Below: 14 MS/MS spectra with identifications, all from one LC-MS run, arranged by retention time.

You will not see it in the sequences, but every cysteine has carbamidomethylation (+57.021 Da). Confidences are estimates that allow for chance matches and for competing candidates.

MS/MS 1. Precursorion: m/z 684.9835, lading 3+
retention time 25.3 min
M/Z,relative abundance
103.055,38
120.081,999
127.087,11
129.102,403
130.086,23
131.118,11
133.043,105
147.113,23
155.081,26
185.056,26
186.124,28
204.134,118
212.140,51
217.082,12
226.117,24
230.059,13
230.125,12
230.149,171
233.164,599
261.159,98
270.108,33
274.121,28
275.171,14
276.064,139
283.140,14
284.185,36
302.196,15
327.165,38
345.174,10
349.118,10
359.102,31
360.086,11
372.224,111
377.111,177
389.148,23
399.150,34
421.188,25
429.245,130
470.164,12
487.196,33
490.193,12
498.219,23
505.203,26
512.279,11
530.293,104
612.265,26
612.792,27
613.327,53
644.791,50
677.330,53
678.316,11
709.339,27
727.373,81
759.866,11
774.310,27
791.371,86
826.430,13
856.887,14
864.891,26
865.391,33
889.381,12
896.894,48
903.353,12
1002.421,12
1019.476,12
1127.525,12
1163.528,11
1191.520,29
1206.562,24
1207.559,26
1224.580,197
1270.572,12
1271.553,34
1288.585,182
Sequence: FLCDTKPGDEVNM(+15.99)TGPAGK
Probability: 99%
Cleavages seen: 13 of 18
Protein match: ferredoxin--NADP(+) reductase (PHATRDRAFT_23717, B7GCT8)
Order not fixed by the main ion series: F1-L2, D4-K6, G8-D9, E10-V11
Ions assigned: 120.081 is imm. F | 127.087 is int. PG-CO | 129.102 is y1-H2O | 130.086 is y1-NH3 | 133.043 is imm. C(cam) | 147.113 is y1 | 155.081 is int. PG | 186.124 is y2-H2O | 204.134 is y2 | 212.140 is int. TK-H2O | 217.082 is int. DT | 226.117 is int. GPA | 230.149 is int. TK | 233.164 is a2 | 261.159 is b2 | 270.108 is int. PGD | 274.121 is int. LC | 275.171 is y3 | 276.064 is int. CD | 283.140 is int. GPAG | 327.165 is int. TGPA | 345.174 is int. DTK | 359.102 is int. CDT-H2O | 372.224 is y4 | 377.111 is int. CDT | 389.148 is int. LCD | 399.150 is int. PGDE | 421.188 is b3 | 429.245 is y5 | 490.193 is int. LCDT | 498.219 is int. PGDEV | 505.203 is int. CDTK | 512.279 is y6-H2O | 530.293 is y6 | 612.265 is int. PGDEVN | 612.792 is y13-CH4SO++ | 613.327 is y7-CH4SO | 644.791 is y13++ | 677.330 is y7 | 727.373 is y8-CH4SO | 791.371 is y8 | 864.891 is y17-CH4SO++ | 865.391 is y17-CH4SO++ 13C | 896.894 is y17++ | 1019.476 is y10 | 1127.525 is y12-CH4SO | 1191.520 is y12 | 1224.580 is y13-CH4SO | 1270.572 is y13-H2O | 1271.553 is y13-NH3 | 1288.585 is y13

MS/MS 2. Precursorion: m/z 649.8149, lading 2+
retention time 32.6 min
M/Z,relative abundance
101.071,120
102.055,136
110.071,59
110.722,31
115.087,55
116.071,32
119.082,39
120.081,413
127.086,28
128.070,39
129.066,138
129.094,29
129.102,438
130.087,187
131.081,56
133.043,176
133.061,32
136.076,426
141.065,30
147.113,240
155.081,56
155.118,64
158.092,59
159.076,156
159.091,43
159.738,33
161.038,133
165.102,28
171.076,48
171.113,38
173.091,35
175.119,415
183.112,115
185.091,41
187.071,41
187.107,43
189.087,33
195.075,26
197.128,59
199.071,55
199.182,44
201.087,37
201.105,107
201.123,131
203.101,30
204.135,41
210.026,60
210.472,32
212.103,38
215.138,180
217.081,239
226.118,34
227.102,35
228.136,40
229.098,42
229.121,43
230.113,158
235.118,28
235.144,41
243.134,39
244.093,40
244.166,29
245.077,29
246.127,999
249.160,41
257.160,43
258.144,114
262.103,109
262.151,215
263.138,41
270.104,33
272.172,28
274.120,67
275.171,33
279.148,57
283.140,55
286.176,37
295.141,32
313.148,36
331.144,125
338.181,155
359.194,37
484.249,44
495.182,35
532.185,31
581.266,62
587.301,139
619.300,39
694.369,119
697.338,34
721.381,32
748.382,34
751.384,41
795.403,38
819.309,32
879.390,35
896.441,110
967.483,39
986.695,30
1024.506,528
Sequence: CIGATTINEYR with an M+1 precursor
Probability: 99%
Cleavages seen: 7 of 10
Protein match: Clp R domain-containing protein (PTTT1_LOCUS43589, A0A8J9SDY3)
Order not fixed by the main ion series: C1-I2, T6-I7, N8-E9
Ions assigned: 102.055 is imm. E | 133.043 is a1 | 136.076 is imm. Y | 158.092 is y1-NH3 | 175.119 is y1 | 212.103 is int. GAT-H2O | 230.113 is int. GAT | 246.127 is a2 | 274.120 is b2 | 331.144 is b3 | 338.181 is y2 | 484.249 is y8++ | 581.266 is y4 | 795.403 is y6 | 896.441 is y7 | 967.483 is y8 | 1024.506 is y9

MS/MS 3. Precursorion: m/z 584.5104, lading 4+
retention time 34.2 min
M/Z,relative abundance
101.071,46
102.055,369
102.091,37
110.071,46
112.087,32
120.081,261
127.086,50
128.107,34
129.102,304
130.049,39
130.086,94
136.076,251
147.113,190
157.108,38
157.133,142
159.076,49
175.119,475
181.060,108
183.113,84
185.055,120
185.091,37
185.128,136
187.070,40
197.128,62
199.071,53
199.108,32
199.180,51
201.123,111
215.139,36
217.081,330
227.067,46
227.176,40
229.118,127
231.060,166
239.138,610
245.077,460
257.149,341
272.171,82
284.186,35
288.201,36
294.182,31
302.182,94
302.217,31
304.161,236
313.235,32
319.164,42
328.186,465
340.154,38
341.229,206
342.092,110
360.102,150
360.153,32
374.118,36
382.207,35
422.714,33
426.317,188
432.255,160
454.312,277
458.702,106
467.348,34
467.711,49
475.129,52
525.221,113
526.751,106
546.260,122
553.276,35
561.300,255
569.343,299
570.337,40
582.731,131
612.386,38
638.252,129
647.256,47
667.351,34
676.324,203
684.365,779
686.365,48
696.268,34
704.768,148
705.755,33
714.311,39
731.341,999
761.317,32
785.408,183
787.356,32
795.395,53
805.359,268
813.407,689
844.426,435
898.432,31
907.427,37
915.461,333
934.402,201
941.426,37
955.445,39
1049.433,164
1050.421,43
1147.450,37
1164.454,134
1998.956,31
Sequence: RLAIDDELDEDDEEDEKER with an M+1 precursor
Probability: 99%
Cleavages seen: 16 of 18
Protein match: Uncharacterized protein (PHATRDRAFT_48573, B7G7Q5)
Order not fixed by the main ion series: R1-A3
Ions assigned: 102.055 is imm. E | 112.087 is imm. R-NH3 | 127.086 is b2-NH3++ | 157.108 is y1-H2O | 175.119 is y1 | 304.161 is y2 | 313.235 is a3 | 341.229 is b3 | 342.092 is int. DDE-H2O | 360.102 is int. DDE | 374.118 is int. DEE | 426.317 is a4 | 432.255 is y3 | 454.312 is b4 | 458.702 is y7-H2O++ | 467.711 is y7++ | 475.129 is int. DEDD | 525.221 is y8++ | 561.300 is y4 | 569.343 is b5 | 582.731 is y9++ | 638.252 is y10-H2O++ | 647.256 is y10++ | 676.324 is y5 | 684.365 is b6 | 704.768 is y11++ | 761.317 is y12++ | 785.408 is a7 | 787.356 is y6-H2O | 795.395 is b7-H2O | 805.359 is y6 | 813.407 is b7 | 934.402 is y7 | 1049.433 is y8 | 1164.454 is y9

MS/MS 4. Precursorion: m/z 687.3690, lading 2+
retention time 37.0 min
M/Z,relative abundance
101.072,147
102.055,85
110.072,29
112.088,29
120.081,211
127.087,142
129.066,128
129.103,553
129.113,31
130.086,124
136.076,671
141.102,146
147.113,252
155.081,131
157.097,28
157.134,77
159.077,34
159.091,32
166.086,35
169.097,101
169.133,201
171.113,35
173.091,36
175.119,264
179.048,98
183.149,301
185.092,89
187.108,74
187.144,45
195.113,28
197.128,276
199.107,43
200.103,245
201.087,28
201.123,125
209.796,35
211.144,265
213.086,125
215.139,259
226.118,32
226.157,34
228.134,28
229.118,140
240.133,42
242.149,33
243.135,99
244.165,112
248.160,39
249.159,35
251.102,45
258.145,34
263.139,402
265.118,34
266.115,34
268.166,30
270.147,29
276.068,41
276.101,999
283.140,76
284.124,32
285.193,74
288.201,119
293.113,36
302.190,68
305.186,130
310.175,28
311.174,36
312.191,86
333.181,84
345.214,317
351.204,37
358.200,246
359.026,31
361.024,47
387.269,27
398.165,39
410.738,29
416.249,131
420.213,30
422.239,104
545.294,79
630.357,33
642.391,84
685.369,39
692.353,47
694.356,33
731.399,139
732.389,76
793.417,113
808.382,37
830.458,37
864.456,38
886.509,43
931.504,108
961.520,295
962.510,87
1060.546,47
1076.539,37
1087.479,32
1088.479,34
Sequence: AGALETVSVEAPTK with an M+1 precursor
Probability: 99%
Cleavages seen: 11 of 13
Protein match: Ubiquitin carboxyl-terminal hydrolase (PHATRDRAFT_18008, B7FRR1)
Order not fixed by the main ion series: A1-G2, S8-V9
Ions assigned: 101.072 is a2 | 102.055 is imm. E | 129.066 is b2 | 129.103 is y1-H2O | 130.086 is y1-NH3 | 147.113 is y1 | 200.103 is b3 | 248.160 is y2 | 345.214 is y3 | 416.249 is y4 | 545.294 is y5 | 731.399 is y7 | 830.458 is y8 | 931.504 is y9 | 1060.546 is y10

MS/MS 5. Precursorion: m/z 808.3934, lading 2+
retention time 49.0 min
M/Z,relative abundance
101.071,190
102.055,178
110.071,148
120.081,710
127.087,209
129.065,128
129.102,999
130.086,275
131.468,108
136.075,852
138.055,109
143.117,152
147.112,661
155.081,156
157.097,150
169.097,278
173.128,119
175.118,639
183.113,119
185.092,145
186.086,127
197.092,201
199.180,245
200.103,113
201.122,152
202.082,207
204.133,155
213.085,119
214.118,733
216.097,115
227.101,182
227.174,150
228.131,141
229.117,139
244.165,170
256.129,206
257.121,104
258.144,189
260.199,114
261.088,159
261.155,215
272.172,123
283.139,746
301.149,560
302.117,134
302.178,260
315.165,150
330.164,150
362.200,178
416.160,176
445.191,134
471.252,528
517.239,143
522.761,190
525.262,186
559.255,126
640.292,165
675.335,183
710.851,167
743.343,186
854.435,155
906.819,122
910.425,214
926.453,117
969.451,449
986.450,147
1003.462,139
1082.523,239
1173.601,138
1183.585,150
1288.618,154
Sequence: VNSMTIDTIDYTNK with an M+1 precursor
Probability: 99%
Cleavages seen: 10 of 13
Protein match: Adenylosuccinate synthetase (PHATRDRAFT_26256, B7FUM7)
Order not fixed by the main ion series: V1-N2, D7-I9
Ions assigned: 129.102 is y1-H2O | 130.086 is y1-NH3 | 136.075 is imm. Y | 147.112 is y1 | 197.092 is b2-NH3 | 214.118 is b2 | 261.155 is y2 | 283.139 is b3-H2O | 301.149 is b3 | 330.164 is int. TID | 362.200 is y3 | 445.191 is int. DTID | 525.262 is y4 | 640.292 is y5 | 743.343 is b7-H2O | 969.451 is y8 | 1082.523 is y9 | 1183.585 is y10

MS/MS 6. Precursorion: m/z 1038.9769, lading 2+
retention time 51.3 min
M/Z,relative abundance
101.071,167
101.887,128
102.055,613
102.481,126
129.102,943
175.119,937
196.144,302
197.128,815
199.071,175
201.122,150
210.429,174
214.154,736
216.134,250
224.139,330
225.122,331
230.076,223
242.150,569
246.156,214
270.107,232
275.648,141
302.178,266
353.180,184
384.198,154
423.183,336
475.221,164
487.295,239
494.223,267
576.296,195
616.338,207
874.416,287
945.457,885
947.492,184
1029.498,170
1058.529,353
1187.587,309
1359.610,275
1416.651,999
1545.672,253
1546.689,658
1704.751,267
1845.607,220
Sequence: QLESAEGGDEIAEEELQAR with an M+3 precursor
Probability: 85%
Also possible: something unlisted 15%
Cleavages seen: 12 of 18
Protein match: Uncharacterized protein (PTTT1_LOCUS46537, A0A8J9X827)
Order not fixed by the main ion series: Q1-L2, E3-A5, G8-D9, L16-Q17
Ions assigned: 101.071 is a1 | 102.055 is imm. E | 175.119 is y1 | 214.154 is a2 | 224.139 is b2-H2O | 225.122 is b2-NH3 | 230.076 is int. GGD | 242.150 is b2 | 246.156 is y2 | 353.180 is b3-H2O | 487.295 is y4 | 616.338 is y5 | 874.416 is y7 | 945.457 is y8 | 1058.529 is y9 | 1187.587 is y10 | 1359.610 is y12 | 1416.651 is y13 | 1545.672 is y14

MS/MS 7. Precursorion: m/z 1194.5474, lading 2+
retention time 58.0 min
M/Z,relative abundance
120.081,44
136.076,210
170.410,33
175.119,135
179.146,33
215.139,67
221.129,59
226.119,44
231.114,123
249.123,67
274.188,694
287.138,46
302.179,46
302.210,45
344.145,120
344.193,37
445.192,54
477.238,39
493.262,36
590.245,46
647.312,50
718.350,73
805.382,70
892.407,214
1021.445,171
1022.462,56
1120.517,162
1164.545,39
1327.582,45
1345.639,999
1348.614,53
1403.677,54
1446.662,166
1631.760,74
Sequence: FTLDDYGQTPGAVESSANSGDVR with an M+2 precursor
Probability: 99%
Cleavages seen: 13 of 22
Protein match: CSD domain-containing protein (PHATRDRAFT_46078, B7FZZ4)
Order not fixed by the main ion series: F1-T2, L3-D4, D5-Y6, G7-Q8, P10-A12, N18-D21
Ions assigned: 120.081 is imm. F | 136.076 is imm. Y | 175.119 is y1 | 215.139 is int. TL | 221.129 is a2 | 226.119 is int. PGA | 231.114 is b2-H2O | 249.123 is b2 | 274.188 is y2 | 344.145 is int. LDD | 344.193 is b3-H2O | 445.192 is int. TLDD | 477.238 is b4 | 647.312 is y6 | 718.350 is y7 | 805.382 is y8 | 892.407 is y9 | 1021.445 is y10 | 1120.517 is y11 | 1345.639 is y14 | 1348.614 is b13-NH3 | 1446.662 is y15 | 1631.760 is y17

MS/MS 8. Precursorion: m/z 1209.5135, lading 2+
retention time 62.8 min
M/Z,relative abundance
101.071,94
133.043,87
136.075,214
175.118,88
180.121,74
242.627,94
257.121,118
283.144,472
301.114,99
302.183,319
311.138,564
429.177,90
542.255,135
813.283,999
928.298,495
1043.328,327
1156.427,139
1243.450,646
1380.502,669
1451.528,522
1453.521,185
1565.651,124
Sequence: YFIGDQQIAHSLDDASCCCR with an M+2 precursor
Probability: 90%
Cleavages seen: 9 of 19
Protein match: Phospholipid scramblase (PTTT1_LOCUS33707, A0A8J9T0C1)
Order not fixed by the main ion series: Y1-F2, I3-I8, A15-C19
Ions assigned: 101.071 is imm. Q | 133.043 is imm. C(cam) | 136.075 is imm. Y | 175.118 is y1 | 257.121 is int. QQ | 283.144 is a2 | 301.114 is int. GDQ | 311.138 is b2 | 813.283 is y6 | 928.298 is y7 | 1043.328 is y8 | 1156.427 is y9 | 1243.450 is y10 | 1380.502 is y11 | 1451.528 is y12

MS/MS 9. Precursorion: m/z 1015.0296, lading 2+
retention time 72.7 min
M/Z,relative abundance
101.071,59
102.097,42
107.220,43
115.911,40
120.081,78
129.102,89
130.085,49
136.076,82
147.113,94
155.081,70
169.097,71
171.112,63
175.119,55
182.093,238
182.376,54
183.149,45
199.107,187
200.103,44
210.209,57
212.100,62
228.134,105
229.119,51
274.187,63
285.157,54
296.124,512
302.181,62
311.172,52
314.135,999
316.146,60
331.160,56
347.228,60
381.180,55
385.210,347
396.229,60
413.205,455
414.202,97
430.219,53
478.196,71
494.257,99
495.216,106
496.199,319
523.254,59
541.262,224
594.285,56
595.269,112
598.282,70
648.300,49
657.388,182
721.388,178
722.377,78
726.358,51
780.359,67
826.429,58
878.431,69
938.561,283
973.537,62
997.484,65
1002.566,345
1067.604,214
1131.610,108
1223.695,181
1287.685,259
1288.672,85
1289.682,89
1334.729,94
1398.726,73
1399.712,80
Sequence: QAPTDVQGVEPAINLM(+15.99)SLK with an M+2 precursor
Probability: 90%
Cleavages seen: 8 of 18
Protein match: Uncharacterized protein (PHATR_54197, B5Y5F3)
Order not fixed by the main ion series: Q1-A2, P3-Q7, G8-V9, P11-I13, N14-L15, S17-L18
Ions assigned: 101.071 is a1 | 129.102 is y1-H2O | 130.085 is y1-NH3 | 147.113 is y1 | 182.093 is b2-H2O | 200.103 is b2 | 285.157 is int. VQG | 296.124 is int. PTD-H2O | 314.135 is int. PTD | 347.228 is y3 | 381.180 is b4-NH3 | 413.205 is int. PTDV | 494.257 is y4 | 495.216 is b5-H2O | 496.199 is b5-NH3 | 541.262 is int. PTDVQ | 594.285 is b6-H2O | 595.269 is b6-NH3 | 598.282 is int. PTDVQG | 657.388 is y6-CH4SO | 721.388 is y6 | 780.359 is b8-NH3 | 878.431 is b9-H2O | 938.561 is y9-CH4SO | 1002.566 is y9 | 1067.604 is y10-CH4SO | 1131.610 is y10 | 1223.695 is y12-CH4SO | 1287.685 is y12 | 1288.672 is b13-H2O | 1289.682 is b13-H2O 13C | 1398.726 is y13-NH3

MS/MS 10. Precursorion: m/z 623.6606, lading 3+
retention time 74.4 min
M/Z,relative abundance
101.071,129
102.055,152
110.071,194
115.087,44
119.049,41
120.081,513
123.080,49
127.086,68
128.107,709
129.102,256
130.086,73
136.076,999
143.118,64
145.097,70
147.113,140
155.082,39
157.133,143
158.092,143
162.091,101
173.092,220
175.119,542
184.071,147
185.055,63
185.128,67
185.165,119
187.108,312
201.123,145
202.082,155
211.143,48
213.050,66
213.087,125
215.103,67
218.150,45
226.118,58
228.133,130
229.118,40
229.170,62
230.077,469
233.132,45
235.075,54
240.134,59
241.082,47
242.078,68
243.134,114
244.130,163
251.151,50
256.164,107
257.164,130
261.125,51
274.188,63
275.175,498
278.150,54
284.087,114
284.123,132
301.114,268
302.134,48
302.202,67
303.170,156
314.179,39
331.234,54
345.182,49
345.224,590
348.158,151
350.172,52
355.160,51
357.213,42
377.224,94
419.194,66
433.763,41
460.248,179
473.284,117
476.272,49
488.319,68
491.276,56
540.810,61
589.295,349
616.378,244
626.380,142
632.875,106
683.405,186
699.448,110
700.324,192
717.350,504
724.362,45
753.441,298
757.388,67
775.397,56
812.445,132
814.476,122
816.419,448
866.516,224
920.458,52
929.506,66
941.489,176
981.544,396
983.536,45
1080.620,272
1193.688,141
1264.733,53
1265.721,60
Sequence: NDAETAALVDLHQTLVR with an M+3 precursor
Probability: 90%
Cleavages seen: 12 of 16
Protein match: Uncharacterized protein (PHATRDRAFT_44949, B7FW76)
Order not fixed by the main ion series: N1-D2, E4-A6, T14-L15
Ions assigned: 101.071 is imm. Q | 102.055 is imm. E | 110.071 is imm. H | 158.092 is y1-NH3 | 175.119 is y1 | 202.082 is a2 | 213.050 is b2-NH3 | 226.118 is int. TAA-H2O | 230.077 is b2 | 244.130 is int. TAA | 256.164 is int. AAL | 257.164 is y2-NH3 | 274.188 is y2 | 284.087 is b3-NH3 | 284.123 is int. AET-H2O | 301.114 is b3 | 302.134 is int. AET | 357.213 is int. TAAL | 377.224 is y6++ | 433.763 is y7++ | 488.319 is y4 | 491.276 is y8++ | 540.810 is y9++ | 616.378 is y5 | 632.875 is y11++ | 753.441 is y6 | 866.516 is y7 | 981.544 is y8 | 1080.620 is y9 | 1193.688 is y10 | 1264.733 is y11

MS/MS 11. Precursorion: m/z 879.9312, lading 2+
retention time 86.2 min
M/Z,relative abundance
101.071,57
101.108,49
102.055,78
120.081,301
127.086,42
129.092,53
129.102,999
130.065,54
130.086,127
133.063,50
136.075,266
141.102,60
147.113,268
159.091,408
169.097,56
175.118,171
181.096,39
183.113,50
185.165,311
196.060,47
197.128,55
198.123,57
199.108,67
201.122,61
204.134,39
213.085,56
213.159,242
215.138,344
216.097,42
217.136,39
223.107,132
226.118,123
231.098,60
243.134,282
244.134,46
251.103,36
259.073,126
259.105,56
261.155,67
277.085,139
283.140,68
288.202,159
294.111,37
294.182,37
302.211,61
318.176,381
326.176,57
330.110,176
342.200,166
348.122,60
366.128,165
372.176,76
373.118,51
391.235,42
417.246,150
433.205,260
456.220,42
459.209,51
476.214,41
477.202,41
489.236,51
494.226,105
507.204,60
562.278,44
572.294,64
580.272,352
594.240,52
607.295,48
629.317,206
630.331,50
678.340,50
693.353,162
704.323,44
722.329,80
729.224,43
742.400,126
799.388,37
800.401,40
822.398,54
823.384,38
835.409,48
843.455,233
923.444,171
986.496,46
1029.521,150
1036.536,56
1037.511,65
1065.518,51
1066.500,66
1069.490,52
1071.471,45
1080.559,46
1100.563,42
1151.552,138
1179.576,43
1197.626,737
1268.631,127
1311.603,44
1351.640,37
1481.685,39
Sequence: KSYDLDITEIFDGNK with an M+1 precursor
Probability: 99%
Cleavages seen: 11 of 14
Order not fixed by the main ion series: K1-D4
Ions assigned: 101.108 is a1 | 102.055 is imm. E | 120.081 is imm. F | 129.102 is y1-H2O | 130.086 is y1-NH3 | 136.075 is imm. Y | 147.113 is y1 | 198.123 is b2-H2O | 199.108 is b2-NH3 | 244.134 is y2-NH3 | 261.155 is y2 | 318.176 is y3 | 342.200 is int. LDI | 366.128 is int. SYD | 433.205 is y4 | 459.209 is int. DITE | 476.214 is b4-H2O | 477.202 is b4-NH3 | 494.226 is b4 | 507.204 is int. YDLD | 580.272 is y5 | 693.353 is y6 | 704.323 is b6-H2O | 722.329 is b6 | 822.398 is y7 | 835.409 is b7 | 923.444 is y8 | 1036.536 is y9 | 1037.511 is a9 | 1065.518 is b9 | 1151.552 is y10

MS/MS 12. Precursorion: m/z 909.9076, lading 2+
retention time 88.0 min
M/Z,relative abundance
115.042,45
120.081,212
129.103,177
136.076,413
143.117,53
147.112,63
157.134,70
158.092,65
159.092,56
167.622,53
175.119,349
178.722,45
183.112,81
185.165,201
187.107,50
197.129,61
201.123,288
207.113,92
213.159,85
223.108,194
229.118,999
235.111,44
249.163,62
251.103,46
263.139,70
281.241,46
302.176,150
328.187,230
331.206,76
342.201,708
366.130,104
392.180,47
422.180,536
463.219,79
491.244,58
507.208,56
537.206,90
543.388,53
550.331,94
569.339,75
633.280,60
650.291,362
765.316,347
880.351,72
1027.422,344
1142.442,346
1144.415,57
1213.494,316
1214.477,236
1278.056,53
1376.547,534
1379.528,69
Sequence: IDLVYADFDDIDSCR with an M+2 precursor
Probability: 99%
Cleavages seen: 12 of 14
Protein match: NmrA-like domain-containing protein (PHATRDRAFT_50525, B7GED7)
Order not fixed by the main ion series: I1-D2, S13-C14
Ions assigned: 120.081 is imm. F | 136.076 is imm. Y | 158.092 is y1-NH3 | 175.119 is y1 | 185.165 is int. LV-CO | 201.123 is a2 | 213.159 is int. LV | 229.118 is b2 | 263.139 is int. VY | 328.187 is int. DLV | 342.201 is b3 | 422.180 is y3 | 537.206 is y4 | 650.291 is y5 | 765.316 is y6 | 880.351 is y7 | 1027.422 is y8 | 1142.442 is y9 | 1213.494 is y10 | 1376.547 is y11

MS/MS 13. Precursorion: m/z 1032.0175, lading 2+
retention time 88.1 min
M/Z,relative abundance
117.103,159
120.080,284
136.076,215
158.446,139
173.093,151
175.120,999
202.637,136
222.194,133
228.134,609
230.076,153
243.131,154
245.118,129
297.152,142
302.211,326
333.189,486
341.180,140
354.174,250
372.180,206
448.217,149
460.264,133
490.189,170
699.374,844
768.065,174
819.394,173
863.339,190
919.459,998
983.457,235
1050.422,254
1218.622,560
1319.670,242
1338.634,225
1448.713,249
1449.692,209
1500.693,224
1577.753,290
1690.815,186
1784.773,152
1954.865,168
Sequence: VQGSIEETWLGYGPEQLR with an M+1 precursor
Probability: 99%
Cleavages seen: 8 of 17
Protein match: Uncharacterized protein (PHATRDRAFT_37572, B7G356)
Order not fixed by the main ion series: V1-Q2, G3-I5, W9-L10, G11-Y12, G13-L17
Ions assigned: 136.076 is imm. Y | 175.120 is y1 | 228.134 is b2 | 243.131 is int. IE | 354.174 is b4-H2O | 699.374 is y6 | 919.459 is y8 | 1218.622 is y10 | 1319.670 is y11 | 1448.713 is y12 | 1500.693 is b14-NH3 | 1577.753 is y13

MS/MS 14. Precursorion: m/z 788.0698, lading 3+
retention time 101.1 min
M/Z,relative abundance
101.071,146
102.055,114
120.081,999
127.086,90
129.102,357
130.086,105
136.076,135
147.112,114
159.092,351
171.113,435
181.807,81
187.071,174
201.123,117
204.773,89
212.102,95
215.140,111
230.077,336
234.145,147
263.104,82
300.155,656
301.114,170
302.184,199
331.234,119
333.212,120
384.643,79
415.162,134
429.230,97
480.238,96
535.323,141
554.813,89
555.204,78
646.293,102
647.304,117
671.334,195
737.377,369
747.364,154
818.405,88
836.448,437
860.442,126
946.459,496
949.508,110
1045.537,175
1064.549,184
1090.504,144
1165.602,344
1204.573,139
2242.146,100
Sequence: KIQADDFQVLLDDINNADVSK with an M+1 precursor
Probability: 99%
Cleavages seen: 10 of 20
Protein match: AAA+ ATPase domain-containing protein (PHATRDRAFT_42728, B7FPB9)
Order not fixed by the main ion series: K1-D6, N15-D18
Ions assigned: 101.071 is imm. Q | 120.081 is imm. F | 129.102 is y1-H2O | 130.086 is y1-NH3 | 147.112 is y1 | 234.145 is y2 | 301.114 is int. NAD | 333.212 is y3 | 671.334 is b6 | 747.364 is y7 | 818.405 is b7 | 860.442 is y8 | 946.459 is b8 | 1045.537 is b9 | 1064.549 is b19++ | 1090.504 is y10

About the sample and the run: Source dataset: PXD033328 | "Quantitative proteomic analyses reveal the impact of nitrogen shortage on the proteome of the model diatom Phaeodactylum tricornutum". This sample is of Phaeodactylum tricornutum origin. 20 µg protein stacked in NuPAGE gel, in-gel trypsin digestion, tip-based strong cation exchange into 4 fractions, C18 desalting; nanoLC (Reprosil C18, 140 min gradient) on Q Exactive HF, data-dependent MS/MS. The sample: strain: Pt1 CCMP2561; material: cells; time: 7 days. The proteins had been digested by trypsin. The fragmentation method was HCD, and the measurements were made on Q Exactive HF.